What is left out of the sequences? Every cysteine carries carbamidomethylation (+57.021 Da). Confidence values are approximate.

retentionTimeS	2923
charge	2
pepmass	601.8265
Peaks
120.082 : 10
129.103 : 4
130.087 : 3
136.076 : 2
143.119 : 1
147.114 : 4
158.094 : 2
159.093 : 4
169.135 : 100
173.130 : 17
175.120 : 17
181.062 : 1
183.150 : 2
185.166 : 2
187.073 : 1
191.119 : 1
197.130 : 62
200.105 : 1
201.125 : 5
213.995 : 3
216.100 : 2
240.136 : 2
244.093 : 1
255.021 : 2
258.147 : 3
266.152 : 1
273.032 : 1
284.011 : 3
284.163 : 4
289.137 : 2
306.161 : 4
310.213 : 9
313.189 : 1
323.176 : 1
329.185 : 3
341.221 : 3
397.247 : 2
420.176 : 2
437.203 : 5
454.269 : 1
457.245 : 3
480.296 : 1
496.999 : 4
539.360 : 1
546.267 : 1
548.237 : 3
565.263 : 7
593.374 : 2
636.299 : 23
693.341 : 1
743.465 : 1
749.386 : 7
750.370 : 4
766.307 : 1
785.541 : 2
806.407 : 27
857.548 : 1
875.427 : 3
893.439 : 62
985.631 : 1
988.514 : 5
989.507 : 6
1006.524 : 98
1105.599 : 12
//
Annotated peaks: 175.120 y1; 306.161 y2; 437.203 y3; 565.263 y4; 636.299 y5; 749.386 y6; 806.407 y7; 893.439 y8; 1006.524 y9; 1105.599 y10; 197.130 b2; 310.213 b3; 397.247 b4; 454.269 b5; 158.094 y1-NH3; 289.137 y2-NH3; 420.176 y3-NH3; 548.237 y4-NH3; 875.427 y8-H2O; 988.514 y9-H2O; 169.135 a2; 173.130 internal LS-CO; 200.105 internal AQ; 201.125 internal LS; 240.136 internal LSG-H2O; 258.147 internal LSG; 313.189 internal LAQ; 329.185 internal SGLA
Best match: PVLSGLAQMMR
Reliability: very high
Mods: none | Formula: C51H91N15O14S2 | Theoretical neutral mass: 1201.6311 Da | Error: +6.1 ppm | Explained intensity: 85% | Protein: Activin receptor type-1-like (ACVRL1, P37023) | Location: 459-469 | Stretches of unproven order: none

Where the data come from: The sample derives from Homo sapiens. MS2 fragmentation method: HCD.